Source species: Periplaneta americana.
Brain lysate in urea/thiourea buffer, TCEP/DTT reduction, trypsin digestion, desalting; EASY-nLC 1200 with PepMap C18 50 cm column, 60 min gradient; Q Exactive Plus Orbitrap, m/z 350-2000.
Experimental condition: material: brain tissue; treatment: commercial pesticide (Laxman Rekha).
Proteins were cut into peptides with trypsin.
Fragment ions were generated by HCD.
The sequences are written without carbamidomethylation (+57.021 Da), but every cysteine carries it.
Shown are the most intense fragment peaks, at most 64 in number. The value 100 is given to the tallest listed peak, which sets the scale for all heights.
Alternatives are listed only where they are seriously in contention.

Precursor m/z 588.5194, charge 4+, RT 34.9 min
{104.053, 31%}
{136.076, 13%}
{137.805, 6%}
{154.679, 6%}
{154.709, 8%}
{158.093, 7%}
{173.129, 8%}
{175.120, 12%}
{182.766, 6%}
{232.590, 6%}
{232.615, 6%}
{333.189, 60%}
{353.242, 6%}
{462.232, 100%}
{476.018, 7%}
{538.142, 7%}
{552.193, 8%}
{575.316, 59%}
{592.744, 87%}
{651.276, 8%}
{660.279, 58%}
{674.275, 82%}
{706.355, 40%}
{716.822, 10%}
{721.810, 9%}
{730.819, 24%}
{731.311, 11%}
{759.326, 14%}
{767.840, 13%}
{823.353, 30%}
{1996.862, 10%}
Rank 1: SLYHDQHGMDYLGQMIEGTR
Estimated confidence: 0.90
Chemical formula: C100H151N29O33S2
Monoisotopic mass: 2350.0471 Da
Precursor mass error: +0.6 ppm
Share of listed intensity explained: 77%
Bond coverage: 9 of 19
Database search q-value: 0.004
Measured neutral mass: 2350.048 Da
Termini: one end was not made by the enzyme
Order not fixed by the main ion series: S1-D10, G18-T19
Ion assignments:
mz,ion
462.232,y4
592.744,b10^2
674.275,b11^2
333.189,y3
575.316,y5
706.355,y6
104.053,imm M
823.353,b14^2
730.819,b12^2
759.326,b13^2
136.076,imm Y
175.120,y1
721.810,b12-H2O^2
173.129,a2
158.093,y1-NH3